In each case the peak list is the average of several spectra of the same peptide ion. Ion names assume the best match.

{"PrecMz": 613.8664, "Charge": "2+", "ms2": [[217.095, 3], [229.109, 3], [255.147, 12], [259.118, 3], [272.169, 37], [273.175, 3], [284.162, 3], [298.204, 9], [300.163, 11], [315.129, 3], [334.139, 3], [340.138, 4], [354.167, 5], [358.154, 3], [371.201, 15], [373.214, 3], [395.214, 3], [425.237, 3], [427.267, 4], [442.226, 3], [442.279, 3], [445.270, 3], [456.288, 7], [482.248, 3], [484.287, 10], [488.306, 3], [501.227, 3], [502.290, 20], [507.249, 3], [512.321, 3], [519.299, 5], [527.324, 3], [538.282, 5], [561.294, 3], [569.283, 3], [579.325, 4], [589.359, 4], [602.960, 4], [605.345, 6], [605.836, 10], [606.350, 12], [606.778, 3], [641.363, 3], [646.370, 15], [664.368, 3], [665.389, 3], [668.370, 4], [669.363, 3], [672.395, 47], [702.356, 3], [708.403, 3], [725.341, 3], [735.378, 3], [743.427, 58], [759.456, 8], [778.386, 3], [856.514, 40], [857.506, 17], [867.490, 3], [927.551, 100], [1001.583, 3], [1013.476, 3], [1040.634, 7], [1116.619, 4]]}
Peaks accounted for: y4 at 445.270, y5 +G at 502.290, y7 +GL at 672.395, y8 +A at 743.427, y9 +L at 856.514, y10 +A at 927.551, y11 +I at 1040.634, b2 +WI at 300.163, b3 +A at 371.201, b4 +L at 484.287, y4-18 at 427.267, a2 at 272.169, a4 at 456.288, precursor-17(2+) at 605.345, int IAL at 298.204, a2 13C at 273.175, y9 13C at 857.506
First choice: WIALAGLGGQLK
Probability correct: 99%
Modifications: none | Elemental formula: C58H95N15O14 | Calculated mass: 1225.7183 Da | Bonds covered: 7 of 11 | Stretches of unproven order: G6-L7, G9-K12

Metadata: Sampled organism(s): Zea mays. How were the ions fragmented? By CID.